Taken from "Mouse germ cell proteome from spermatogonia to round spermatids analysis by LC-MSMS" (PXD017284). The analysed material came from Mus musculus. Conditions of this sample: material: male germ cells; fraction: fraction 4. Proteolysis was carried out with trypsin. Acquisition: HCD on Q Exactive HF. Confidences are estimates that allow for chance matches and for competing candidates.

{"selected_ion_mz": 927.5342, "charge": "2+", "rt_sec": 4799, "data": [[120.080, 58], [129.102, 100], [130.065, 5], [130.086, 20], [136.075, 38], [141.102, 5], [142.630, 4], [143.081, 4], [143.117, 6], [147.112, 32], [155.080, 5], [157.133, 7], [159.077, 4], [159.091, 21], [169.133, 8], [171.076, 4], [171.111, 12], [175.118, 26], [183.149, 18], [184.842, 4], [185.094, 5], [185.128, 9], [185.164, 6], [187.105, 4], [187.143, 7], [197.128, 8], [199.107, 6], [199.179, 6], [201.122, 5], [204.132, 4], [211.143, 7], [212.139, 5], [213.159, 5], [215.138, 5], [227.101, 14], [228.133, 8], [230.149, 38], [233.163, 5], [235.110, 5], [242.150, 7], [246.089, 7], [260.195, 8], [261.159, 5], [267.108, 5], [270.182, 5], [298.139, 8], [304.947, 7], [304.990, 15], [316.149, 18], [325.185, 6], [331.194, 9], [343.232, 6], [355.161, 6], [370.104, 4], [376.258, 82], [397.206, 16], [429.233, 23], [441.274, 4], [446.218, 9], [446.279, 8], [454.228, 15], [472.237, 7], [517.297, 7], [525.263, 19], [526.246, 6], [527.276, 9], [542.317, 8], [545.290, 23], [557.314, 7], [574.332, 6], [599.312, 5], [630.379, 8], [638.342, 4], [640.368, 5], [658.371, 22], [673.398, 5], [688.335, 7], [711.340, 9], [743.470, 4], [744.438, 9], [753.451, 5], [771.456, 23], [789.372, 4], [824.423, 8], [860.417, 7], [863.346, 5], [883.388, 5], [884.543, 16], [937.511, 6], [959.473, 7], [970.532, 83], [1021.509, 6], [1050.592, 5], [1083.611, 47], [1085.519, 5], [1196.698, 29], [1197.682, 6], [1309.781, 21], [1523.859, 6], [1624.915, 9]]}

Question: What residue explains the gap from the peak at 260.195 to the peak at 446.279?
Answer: The observed gap, 186.084, agrees with the residue mass of tryptophan (W), 186.079.

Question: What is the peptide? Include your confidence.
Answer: TKTDVLILPEAVQWIK
Assignment confidence: 0.99

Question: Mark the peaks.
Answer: y1-H2O (129.102), y1-NH3 (130.086), y1 (147.112), imm. W (159.091), b2-H2O (212.139), b2 (230.149), y2 (260.195), internal PEA (298.139), internal TDV (316.149), b3 (331.194), internal PEAV (397.206), internal TDVL (429.233), b4 (446.218), y3 (446.279), a5 (517.297), internal PEAVQ (525.263), b5-H2O (527.276), y9²⁺ (542.317), b5 (545.290), y4-NH3 (557.314), y4 (574.332), a6 (630.379), b6-H2O (640.368), b6 (658.371), y5 (673.398), internal PEAVQW (711.340), y6 (744.438), b7-H2O (753.451), b7 (771.456), b8 (884.543), y8 (970.532), y9 (1083.611), y10 (1196.698), y11 (1309.781), y13 (1523.859), y14 (1624.915)

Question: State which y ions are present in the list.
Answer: y1, y2, y3, y4, y5, y6, y8, y9, y10, y11, y13 and y14.

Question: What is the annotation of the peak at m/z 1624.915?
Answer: The peak at m/z 1624.915 comes from y14, that is, the last 14 residues (TDVLILPEAVQWIK), charge 1+.

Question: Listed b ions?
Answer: b2, b3, b4, b5, b6, b7 and b8.

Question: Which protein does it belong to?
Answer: Endoplasmic reticulum aminopeptidase 1 (Erap1, Q9EQH2), residues 573 to 588.